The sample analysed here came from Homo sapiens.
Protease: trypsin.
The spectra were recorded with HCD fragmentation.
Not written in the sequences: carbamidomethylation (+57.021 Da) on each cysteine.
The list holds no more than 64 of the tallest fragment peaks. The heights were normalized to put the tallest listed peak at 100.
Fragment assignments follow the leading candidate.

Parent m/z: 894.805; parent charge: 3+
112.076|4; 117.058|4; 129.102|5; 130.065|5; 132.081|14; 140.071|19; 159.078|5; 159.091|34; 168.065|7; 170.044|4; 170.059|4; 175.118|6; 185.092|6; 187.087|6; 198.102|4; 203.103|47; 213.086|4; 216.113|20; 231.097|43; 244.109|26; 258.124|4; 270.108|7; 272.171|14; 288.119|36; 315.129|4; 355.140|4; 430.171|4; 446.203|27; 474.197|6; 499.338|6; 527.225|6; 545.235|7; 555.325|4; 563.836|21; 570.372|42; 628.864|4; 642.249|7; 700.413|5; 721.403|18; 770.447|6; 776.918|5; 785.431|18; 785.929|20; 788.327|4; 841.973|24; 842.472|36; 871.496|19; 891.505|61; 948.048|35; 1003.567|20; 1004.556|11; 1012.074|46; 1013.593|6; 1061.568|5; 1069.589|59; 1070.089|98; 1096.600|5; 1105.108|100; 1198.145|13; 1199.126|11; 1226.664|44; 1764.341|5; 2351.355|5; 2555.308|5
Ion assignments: 159.091 imm(W); 175.118 y1; 203.103 a2; 213.086 b2-H2O; 216.113 int GW-CO; 231.097 b2; 244.109 int GW; 258.124 int WA; 270.108 b3-H2O; 272.171 y2; 288.119 b3; 315.129 int ADQ; 430.171 int GWAD; 446.203 a4; 474.197 b4; 499.338 y4; 527.225 b5-H2O; 545.235 b5; 555.325 y10-NH3^2; 563.836 y10^2; 570.372 y5; 642.249 b6-H2O; 721.403 y12^2; 770.447 y7; 776.918 y13-NH3^2; 785.431 y13^2; 785.929 y13^2 13C; 788.327 b7; 841.973 y14^2; 842.472 y14^2 13C; 871.496 y8; 891.505 y15^2; 948.048 y16^2; 1003.567 y17-NH3^2; 1012.074 y17^2; 1069.589 y18^2; 1070.089 y18^2 13C; 1096.600 y19-NH3^2; 1105.108 y19^2; 1198.145 y20^2; 1226.664 y21^2
Peptide candidates:
#1 TEGWADQIVLQWERVTAEAVKPR [99%]
Modified residues: none; Molecular formula: C120H188N34O36; Monoisotopic mass: 2681.3925 Da; Intensity explained: 87%; Backbone bonds with an ion: 17 of 22; Protein: Leucine-rich repeat-containing protein 42 (LRRC42, Q9Y546); Species: Homo sapiens; Neutral mass: 2681.393 Da